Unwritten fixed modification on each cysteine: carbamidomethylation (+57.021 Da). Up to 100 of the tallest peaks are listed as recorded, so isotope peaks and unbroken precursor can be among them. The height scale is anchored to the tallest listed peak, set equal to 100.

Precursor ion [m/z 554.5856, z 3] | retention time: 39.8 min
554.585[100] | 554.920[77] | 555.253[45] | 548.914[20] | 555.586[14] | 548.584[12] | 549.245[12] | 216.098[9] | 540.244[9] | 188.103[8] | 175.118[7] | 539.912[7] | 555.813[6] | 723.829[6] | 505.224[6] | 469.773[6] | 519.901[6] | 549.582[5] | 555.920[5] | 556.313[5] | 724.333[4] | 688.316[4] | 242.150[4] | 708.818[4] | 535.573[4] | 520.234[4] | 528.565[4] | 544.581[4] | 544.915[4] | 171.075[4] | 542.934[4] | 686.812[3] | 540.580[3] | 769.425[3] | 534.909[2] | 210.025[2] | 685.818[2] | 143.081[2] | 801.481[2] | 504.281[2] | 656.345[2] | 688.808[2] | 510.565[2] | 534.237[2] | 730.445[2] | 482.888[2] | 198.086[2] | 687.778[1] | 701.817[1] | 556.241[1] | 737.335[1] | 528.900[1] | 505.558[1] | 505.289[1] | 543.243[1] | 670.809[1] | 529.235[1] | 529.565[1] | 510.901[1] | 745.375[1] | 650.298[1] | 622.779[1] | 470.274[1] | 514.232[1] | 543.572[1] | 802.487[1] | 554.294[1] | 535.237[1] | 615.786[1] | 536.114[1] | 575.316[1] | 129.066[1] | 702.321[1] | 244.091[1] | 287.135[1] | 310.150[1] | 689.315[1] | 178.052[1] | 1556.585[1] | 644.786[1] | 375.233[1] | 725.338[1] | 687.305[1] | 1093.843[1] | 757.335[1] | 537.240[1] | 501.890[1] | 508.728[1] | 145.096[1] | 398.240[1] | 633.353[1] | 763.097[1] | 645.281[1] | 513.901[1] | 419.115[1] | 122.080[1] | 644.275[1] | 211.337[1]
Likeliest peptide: no reliable match

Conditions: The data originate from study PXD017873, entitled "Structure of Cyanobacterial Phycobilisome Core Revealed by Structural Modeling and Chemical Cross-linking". Species: Synechocystis sp. PCC 6803 substr. GT-S. Recorded for this sample: treatment: BS3 chemical cross-linking. The digest was prepared with trypsin. The peptides were measured on Q Exactive HF.